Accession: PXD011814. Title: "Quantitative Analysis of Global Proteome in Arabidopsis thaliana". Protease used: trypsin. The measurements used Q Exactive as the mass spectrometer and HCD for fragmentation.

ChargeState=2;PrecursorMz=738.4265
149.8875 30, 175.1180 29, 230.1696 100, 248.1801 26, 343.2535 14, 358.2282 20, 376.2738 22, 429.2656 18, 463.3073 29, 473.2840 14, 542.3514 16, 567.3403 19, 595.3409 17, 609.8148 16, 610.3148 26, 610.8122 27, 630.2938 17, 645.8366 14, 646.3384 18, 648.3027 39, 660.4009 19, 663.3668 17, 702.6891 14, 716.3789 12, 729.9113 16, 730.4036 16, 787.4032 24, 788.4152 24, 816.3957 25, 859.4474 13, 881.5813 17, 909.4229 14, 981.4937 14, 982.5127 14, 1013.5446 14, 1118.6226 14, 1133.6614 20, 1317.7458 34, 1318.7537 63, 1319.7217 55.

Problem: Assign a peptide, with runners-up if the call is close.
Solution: (tmt)-QALEQVDSK(tmt)
ID confidence: firm, 99%
Could also be: none

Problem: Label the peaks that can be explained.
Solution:
ion	m/z
intact tag	230.1696
y2	463.3073
y1	376.2738
b1	358.2282
b2	429.2656
b3	542.3514
precursor-NH3 2+	729.9113
b7	1013.5446
y8	1118.6226

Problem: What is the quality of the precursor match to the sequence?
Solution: The error is -0.9 ppm relative to the theoretical m/z of 738.4271.